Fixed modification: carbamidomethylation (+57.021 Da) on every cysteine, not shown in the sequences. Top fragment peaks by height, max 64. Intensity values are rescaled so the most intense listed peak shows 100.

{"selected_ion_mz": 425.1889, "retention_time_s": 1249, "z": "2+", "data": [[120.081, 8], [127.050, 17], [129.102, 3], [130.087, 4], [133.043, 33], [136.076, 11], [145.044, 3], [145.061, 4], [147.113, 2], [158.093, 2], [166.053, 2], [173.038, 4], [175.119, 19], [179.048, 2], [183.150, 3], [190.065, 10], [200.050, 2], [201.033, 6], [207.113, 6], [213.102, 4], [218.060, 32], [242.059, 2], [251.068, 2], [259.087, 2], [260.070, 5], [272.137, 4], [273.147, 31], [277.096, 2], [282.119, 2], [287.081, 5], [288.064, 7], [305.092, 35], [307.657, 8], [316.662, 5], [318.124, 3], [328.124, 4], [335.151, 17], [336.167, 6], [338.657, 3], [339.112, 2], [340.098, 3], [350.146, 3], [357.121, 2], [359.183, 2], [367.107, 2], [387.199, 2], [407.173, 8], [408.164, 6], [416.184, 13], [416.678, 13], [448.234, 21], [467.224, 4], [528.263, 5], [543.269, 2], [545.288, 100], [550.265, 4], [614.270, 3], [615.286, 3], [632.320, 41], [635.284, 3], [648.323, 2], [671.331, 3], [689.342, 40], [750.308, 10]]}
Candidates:
1) CGSPLCR (prob. 99%)
Modified residues: only the fixed ones | Molecular formula: C32H56N12O11S2 | Intensity explained: 76% | Cleavages seen: 6 of 6 | Observed mass: 848.363 Da | Termini: one end was not made by the enzyme
Marked peaks: 175.119 = y1, 335.151 = y2, 448.234 = y3, 545.288 = y4, 273.147 = y4^2, 632.320 = y5, 316.662 = y5^2, 689.342 = y6, 218.060 = b2, 305.092 = b3, 158.093 = y1-17, 318.124 = y2-17, 528.263 = y4-17, 307.657 = y5-18^2, 671.331 = y6-18, 336.167 = y6-18^2, 200.050 = b2-18, 287.081 = b3-18, 133.043 = a1, 190.065 = a2, 277.096 = a3, 416.184 = precursor-18^2, 416.678 = precursor-17^2, 127.050 = GS-18 internal, 145.061 = GS internal

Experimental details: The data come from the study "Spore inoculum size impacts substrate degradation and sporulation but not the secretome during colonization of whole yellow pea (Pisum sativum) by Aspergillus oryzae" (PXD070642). The study covers Lathyrus oleraceus and Aspergillus oryzae RIB40. Experimental condition: material: aqueous extract of colonized pea; time: 7 days; medium: whole yellow pea (solid-state fermentation). Proteolytic enzyme: trypsin. Spectra from Orbitrap Exploris 480.